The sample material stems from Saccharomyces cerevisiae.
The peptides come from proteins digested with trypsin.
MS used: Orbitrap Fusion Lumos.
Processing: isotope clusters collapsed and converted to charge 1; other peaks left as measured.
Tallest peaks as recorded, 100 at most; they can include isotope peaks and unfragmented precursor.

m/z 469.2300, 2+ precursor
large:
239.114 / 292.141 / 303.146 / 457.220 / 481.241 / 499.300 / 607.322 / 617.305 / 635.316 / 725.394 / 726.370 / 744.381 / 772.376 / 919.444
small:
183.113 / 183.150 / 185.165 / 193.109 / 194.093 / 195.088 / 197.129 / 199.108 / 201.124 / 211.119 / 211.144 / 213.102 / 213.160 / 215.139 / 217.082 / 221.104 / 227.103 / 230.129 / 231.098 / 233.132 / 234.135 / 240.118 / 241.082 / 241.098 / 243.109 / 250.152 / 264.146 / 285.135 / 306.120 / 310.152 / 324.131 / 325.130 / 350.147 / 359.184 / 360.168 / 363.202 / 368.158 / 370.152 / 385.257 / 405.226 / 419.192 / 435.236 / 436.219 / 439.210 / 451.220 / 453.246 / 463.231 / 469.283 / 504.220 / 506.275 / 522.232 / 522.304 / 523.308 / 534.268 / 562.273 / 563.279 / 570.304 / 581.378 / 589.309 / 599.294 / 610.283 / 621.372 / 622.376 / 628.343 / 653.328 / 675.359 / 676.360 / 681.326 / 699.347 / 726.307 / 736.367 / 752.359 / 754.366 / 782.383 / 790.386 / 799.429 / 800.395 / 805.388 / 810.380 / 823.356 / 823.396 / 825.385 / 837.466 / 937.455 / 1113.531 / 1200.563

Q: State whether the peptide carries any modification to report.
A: Modifications to report: none.

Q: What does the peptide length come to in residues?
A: 8 residues long.

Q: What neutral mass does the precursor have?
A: Neutral mass: 936.445 Da; formula: (m/z − 1.00728) × 2.

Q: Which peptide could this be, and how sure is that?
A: HTELPGHF
Confidence: confident

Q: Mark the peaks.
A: y2 303.146, y3 360.168, y4 457.220, y5 570.304, y6 699.347, y7 800.395, b2 239.114, b3 368.158, b4 481.241, b6 635.316, b7 772.376, y2-H2O 285.135, y4-H2O 439.210, y7-H2O 782.383, b2-H2O 221.104, b3-H2O 350.147, b4-H2O 463.231, b6-H2O 617.305, b7-H2O 754.366, a2 211.119, a4 453.246, a6 607.322, a7 744.381, precursor 937.455, int(LP-CO) 183.150, int(GH) 195.088, int(LP) 211.144, int(TE) 231.098, int(PGH) 292.141, int(LPGH) 405.226, b2 isotope 240.118

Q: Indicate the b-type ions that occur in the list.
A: b2, b3, b4, b6 and b7.

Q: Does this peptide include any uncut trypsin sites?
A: It has none.

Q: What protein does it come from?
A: Acetyl-CoA carboxylase (ACC1, Q00955), residues 25 to 32.